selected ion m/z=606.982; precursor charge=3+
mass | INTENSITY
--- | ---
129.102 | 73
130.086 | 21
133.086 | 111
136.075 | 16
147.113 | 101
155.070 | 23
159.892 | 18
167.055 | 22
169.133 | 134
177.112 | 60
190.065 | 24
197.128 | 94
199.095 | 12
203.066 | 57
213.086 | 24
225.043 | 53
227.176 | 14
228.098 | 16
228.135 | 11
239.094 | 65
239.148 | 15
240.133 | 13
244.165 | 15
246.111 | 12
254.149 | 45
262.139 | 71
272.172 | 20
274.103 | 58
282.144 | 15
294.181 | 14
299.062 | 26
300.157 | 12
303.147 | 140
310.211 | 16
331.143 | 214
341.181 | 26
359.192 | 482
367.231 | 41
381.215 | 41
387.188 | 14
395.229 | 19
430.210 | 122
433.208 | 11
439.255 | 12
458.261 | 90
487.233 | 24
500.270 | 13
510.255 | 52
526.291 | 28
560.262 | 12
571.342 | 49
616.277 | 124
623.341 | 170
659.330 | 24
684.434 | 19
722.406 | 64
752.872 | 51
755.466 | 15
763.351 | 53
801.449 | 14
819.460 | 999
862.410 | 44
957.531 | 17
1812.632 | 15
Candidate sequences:
* (+57.02)-C(+57.02)LVGEFVSDALLVPDK	strong, 90%
PTMs: carbamidomethylation on the N-terminus and carbamidomethylation on C1; Monoisotopic mass: 1817.9233 Da; Matched intensity: 43%; Backbone bonds with an ion: 14 of 15; Protein match: Amyloid-beta precursor protein (APP, P05067); Protein's organism: Homo sapiens; Observed mass: 1817.924 Da; Stretches of unproven order: S8-D9
Peak labels: 129.102 -> y1-H2O, 130.086 -> y1-NH3, 147.113 -> y1, 190.065 -> a1, 262.139 -> y2, 274.103 -> internal SDA, 300.157 -> internal DAL, 303.147 -> a2, 310.211 -> internal LVP, 331.143 -> b2, 341.181 -> y3-H2O, 359.192 -> y3, 387.188 -> internal SDAL, 430.210 -> b3, 433.208 -> internal VGEF, 458.261 -> y4, 487.233 -> b4, 571.342 -> y5, 616.277 -> b5, 684.434 -> y6, 755.466 -> y7, 763.351 -> b6, 801.449 -> y15 2+, 862.410 -> b7, 957.531 -> y9

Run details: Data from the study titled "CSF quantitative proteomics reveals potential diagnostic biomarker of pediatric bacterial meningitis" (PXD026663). The origin of the sample is Homo sapiens. The enzyme used for digestion was trypsin. For these measurements the instrument was Q Exactive. Processing: isotope clusters collapsed and converted to charge 1; other peaks left as measured.